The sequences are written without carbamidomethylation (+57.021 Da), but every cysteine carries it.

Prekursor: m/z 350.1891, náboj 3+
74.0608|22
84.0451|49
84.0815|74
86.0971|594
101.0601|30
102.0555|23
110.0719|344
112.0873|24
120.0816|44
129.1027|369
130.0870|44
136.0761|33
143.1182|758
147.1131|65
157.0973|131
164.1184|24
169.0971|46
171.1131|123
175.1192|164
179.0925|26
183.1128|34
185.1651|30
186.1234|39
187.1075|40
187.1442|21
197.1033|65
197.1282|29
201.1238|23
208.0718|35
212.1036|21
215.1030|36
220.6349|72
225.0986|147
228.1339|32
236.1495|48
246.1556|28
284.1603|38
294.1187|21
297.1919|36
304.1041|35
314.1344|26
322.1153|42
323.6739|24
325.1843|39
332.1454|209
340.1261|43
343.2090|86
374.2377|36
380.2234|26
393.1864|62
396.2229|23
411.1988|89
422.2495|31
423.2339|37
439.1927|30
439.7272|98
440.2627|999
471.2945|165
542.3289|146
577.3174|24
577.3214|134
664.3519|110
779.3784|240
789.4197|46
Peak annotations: 86.0971 = imm. L/I, 110.0719 = imm. H, 112.0873 = imm. R-NH3, 143.1182 = a2, 169.0971 = internal PA, 171.1131 = b2, 175.1192 = y1, 187.1075 = internal VD-CO, 197.1033 = internal SH-CO, 215.1030 = internal VD, 220.6349 = y4++, 225.0986 = internal SH, 246.1556 = y2, 322.1153 = internal DSH-H2O, 323.6739 = y6-H2O++, 340.1261 = internal DSH, 343.2090 = y3, 422.2495 = y4-H2O, 423.2339 = y4-NH3, 439.1927 = internal VDSH, 439.7272 = y8++, 440.2627 = y4, 577.3214 = y5, 664.3519 = y6, 779.3784 = y7
Top candidate: GLVDSHPPAR
ID confidence: firm, 99%
Close rivals: nothing close
Molecular formula: C45H73N15O14 | Precursor error: -0.6 ppm | Share of listed intensity explained: 66% | Bond coverage: 8 of 9 | Taxon: Sordaria macrospora | Observed mass: 1047.545 Da | Order taken from the database: G1-L2

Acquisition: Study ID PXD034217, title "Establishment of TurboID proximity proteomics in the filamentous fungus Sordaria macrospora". The sample comes from Sordaria macrospora. The sample: material: mycelium; medium: Sordaria Westergaard's medium with 50 nM biotin and 40 mg/L arginine; time: 4 days growth; treatment: biotin boost 10 µM, 30 min; extract: biotin affinity purification (Strep-Tactin). Protein cleavage by trypsin. Instrument of acquisition: Q Exactive HF. Fragment peaks have been charge-reduced to 1+ wherever their charge could be determined.